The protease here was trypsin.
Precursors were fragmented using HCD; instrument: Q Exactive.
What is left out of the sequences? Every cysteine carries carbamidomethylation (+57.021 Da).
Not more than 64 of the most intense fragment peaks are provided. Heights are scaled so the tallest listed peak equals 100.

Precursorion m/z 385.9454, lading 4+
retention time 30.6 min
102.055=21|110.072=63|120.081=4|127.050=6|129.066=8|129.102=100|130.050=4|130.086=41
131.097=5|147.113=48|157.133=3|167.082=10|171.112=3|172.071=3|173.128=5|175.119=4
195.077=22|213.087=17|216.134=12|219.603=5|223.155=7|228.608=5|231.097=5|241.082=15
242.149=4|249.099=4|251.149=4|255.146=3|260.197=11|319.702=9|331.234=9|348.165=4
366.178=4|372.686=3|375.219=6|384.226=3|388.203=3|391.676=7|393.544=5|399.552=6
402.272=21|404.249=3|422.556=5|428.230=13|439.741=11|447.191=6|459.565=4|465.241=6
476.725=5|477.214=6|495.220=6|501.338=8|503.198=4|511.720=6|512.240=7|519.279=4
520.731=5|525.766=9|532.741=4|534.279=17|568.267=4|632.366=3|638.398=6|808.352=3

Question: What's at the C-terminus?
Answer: Lysine (K).

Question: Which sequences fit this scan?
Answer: EESKGNEEHVAAIK
ID confidence: 99%

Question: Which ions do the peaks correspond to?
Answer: a1 (102.055), imm(H) (110.072), y1-H2O (129.102), y1-NH3 (130.086), y1 (147.113), internal VA (171.112), internal GN (172.071), internal SK (216.134), b4-H2O^2+ (228.608), a2 (231.097), b2-H2O (241.082), internal VAA (242.149), y2 (260.197), y6^2+ (319.702), y3 (331.234), y7-H2O^2+ (375.219), y7^2+ (384.226), y4 (402.272), y12^3+ (428.230), y8-H2O^2+ (439.741), internal EEHV (495.220), y5 (501.338), y10-NH3^2+ (525.766), y10^2+ (534.279), y6 (638.398)
Likely co-fragmented peptide: HIDLGSK [z=2] - b2 (251.149), b3 (366.178), y4 (404.249), y5 (519.279), y6 (632.366)